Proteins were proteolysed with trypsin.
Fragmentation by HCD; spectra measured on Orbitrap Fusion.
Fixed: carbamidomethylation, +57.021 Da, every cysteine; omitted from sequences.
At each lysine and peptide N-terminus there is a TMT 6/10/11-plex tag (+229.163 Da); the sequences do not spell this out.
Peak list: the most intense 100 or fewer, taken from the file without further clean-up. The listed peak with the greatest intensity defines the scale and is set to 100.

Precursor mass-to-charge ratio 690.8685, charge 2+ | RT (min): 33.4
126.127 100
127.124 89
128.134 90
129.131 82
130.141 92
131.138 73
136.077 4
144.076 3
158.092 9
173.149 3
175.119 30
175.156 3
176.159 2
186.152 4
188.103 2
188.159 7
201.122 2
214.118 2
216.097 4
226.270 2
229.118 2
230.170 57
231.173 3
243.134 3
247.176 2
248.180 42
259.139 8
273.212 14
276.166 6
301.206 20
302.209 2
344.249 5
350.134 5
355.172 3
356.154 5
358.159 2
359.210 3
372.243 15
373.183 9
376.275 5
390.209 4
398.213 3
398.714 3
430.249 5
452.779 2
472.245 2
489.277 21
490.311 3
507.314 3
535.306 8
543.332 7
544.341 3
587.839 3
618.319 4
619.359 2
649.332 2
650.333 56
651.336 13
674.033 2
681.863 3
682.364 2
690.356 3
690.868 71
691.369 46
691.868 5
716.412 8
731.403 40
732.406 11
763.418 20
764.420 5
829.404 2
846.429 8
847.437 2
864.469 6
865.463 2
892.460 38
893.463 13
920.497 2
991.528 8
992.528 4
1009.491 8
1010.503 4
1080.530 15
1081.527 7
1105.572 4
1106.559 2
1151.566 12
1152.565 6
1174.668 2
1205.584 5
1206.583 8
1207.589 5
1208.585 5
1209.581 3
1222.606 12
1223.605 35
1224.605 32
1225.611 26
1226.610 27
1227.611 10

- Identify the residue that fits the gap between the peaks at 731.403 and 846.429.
  The gap equals 115.026 and corresponds to aspartate (D), which has a residue mass of 115.027.

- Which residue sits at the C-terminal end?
  Residue: arginine (R).

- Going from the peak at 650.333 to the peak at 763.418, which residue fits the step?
  For a gap of 113.085, the match is leucine or isoleucine (L/I), with residue mass 113.084.

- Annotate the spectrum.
  175.119  y1 +R
276.166  y2 +T
390.209  y3 +N
489.277  y4 +V
618.319  y5 +E
731.403  y6 +I
846.429  y7 +D
1009.491  y8 +Y
1080.530  y9 +A
301.206  b1 +A
372.243  b2 +A
535.306  b3 +Y
650.333  b4 +D
763.418  b5 +I
892.460  b6 +E
991.528  b7 +V
1105.572  b8 +N
158.092  y1-17
259.139  y2-17
373.183  y3-17
829.404  y7-17
273.212  a1
344.249  a2
507.314  a3
864.469  a6
681.863  parent-18^2
690.868  parent^2
188.103  internal NT-28
201.122  internal DI-28
214.118  internal VN
216.097  internal NT
229.118  internal DI
243.134  internal IE
350.134  internal AYD
358.159  internal DIE
136.077  Imm-Y
230.170  tag ion
126.127  tag reporter
127.124  tag reporter
128.134  tag reporter
129.131  tag reporter
130.141  tag reporter
131.138  tag reporter
231.173  tag ion+i
302.209  b1+i
651.336  b4+i
682.364  parent-18^2+i
691.369  parent^2+i
691.868  parent^2+2i
732.406  y6+i
764.420  b5+i
847.437  y7+i
893.463  b6+i
992.528  b7+i
1010.503  y8+i
1081.527  y9+i

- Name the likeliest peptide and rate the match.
  AAYDIEVNTR (0.99)